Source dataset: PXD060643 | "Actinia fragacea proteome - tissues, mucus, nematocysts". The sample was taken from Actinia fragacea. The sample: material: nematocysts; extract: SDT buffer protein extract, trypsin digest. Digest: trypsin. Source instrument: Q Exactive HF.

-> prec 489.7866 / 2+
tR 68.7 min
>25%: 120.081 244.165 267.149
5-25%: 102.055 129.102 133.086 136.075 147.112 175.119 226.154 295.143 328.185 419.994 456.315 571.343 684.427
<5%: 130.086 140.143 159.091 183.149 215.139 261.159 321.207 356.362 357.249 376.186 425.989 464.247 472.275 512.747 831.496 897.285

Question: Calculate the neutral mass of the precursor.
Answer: 977.559 Da = 2 × (m/z − 1.00728).

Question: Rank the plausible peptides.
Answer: FFIDVLPK [99%]

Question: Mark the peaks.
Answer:
120.081 immonium F
129.102 y1-H2O
130.086 y1-NH3
147.112 y1
226.154 y2-H2O
244.165 y2
261.159 internal FI
267.149 a2
295.143 b2
328.185 internal IDV
357.249 y3
376.186 internal FID
456.315 y4
571.343 y5
684.427 y6
831.496 y7

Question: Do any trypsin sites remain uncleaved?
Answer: The peptide contains none.

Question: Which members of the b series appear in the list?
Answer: b2.

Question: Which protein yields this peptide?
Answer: Uncharacterized protein LOC116300220 (LOC116300220, A0A6P8IA06, Actinia tenebrosa), residues 318 to 325.

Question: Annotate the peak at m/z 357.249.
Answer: Ion y3 is the peak at m/z 357.249: the last 3 residues (LPK), charge 1+.